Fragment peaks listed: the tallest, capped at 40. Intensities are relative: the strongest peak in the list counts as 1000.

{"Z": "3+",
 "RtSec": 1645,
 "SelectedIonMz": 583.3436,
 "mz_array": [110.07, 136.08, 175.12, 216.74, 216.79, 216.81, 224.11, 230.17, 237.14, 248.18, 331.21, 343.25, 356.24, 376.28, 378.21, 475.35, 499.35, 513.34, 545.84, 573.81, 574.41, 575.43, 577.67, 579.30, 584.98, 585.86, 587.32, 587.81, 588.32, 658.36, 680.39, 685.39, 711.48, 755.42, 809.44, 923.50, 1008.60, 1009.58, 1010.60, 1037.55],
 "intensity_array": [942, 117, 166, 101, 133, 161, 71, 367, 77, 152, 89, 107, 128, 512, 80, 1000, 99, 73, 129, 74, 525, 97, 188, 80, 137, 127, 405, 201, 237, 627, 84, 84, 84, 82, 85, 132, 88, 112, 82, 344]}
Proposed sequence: [TMT6plex]-LEDAPPANHVVK[TMT6plex]
Conf.: almost certain
Mods: a TMT 6/10/11-plex tag on the N-terminus and a TMT 6/10/11-plex tag on K12
Calculated monoisotopic mass: 1747.0034 Da
Precursor error: +3.2 ppm
Explained intensity: 71%
Order not shown by the fragments: E2-D3, P6-A7
Assigned peaks:
- 376.28: y1
- 475.35: y2
- 574.41: y3
- 711.48: y4
- 356.24: y4^2
- 545.84: y8^2
- 343.25: b1
- 587.32: b3
- 658.36: b4
- 755.42: b5
- 923.50: b7
- 1037.55: b8
- 587.81: b9^2
- 579.30: b9-NH3^2
- 577.67: precursor-NH3^3
- 237.14: internal HV
- 110.07: imm H
- 230.17: tag ion

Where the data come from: The sample comes from Rattus norvegicus. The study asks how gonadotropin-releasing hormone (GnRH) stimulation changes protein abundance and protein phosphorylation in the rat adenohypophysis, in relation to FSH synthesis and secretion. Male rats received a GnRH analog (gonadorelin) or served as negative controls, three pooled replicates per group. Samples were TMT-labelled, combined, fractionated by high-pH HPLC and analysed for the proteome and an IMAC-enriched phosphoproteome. The sample: material: adenohypophysis; multiplexed conditions: negative control and GnRH (gonadorelin) treated. The digesting enzyme was trypsin. The peptide ions were fragmented by HCD; the mass spectrometer was Q Exactive HF.